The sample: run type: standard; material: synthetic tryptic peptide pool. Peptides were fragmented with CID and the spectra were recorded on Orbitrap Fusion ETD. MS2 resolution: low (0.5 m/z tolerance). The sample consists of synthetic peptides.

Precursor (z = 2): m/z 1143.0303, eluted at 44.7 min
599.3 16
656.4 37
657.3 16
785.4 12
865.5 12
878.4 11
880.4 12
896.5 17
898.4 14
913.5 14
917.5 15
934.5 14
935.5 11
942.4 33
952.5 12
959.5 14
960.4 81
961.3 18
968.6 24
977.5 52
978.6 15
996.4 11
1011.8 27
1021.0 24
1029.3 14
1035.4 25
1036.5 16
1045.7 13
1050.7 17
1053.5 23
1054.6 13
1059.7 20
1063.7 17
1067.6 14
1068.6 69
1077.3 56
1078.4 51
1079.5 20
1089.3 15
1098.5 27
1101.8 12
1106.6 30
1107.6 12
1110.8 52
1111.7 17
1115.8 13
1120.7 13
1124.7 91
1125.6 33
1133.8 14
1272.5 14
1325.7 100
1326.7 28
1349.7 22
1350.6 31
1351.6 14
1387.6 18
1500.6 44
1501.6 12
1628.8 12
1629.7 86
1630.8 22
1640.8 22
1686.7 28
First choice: GHM[Oxidation]DLSSSEPSQDIEGPGLSIL (probable)
Calculated mass: 2284.0529 Da | Precursor mass error: -3.0 ppm | Intensity explained: 38% | Bonds covered: 8 of 21 | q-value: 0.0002 | Precursor neutral mass: 2284.046 Da | Peptide ends: one end was not made by the enzyme | Stretches of unproven order: G1-S6, S7-E9, P10-Q12, P17-L19, S20-L22
Peak assignments: 599.3 -> y6 | 656.4 -> y7 | 785.4 -> y8 | 898.4 -> y9 | 942.4 -> b9-H2O | 960.4 -> b9 | 961.3 -> b9 M+1 | 977.5 -> b19²⁺ | 1029.3 -> a10 | 1272.5 -> b12 | 1325.7 -> y13 | 1326.7 -> y13 M+1 | 1387.6 -> b13 | 1500.6 -> b14 | 1501.6 -> b14 M+1 | 1628.8 -> y16 | 1629.7 -> b15 | 1630.8 -> b15 M+1 | 1686.7 -> b16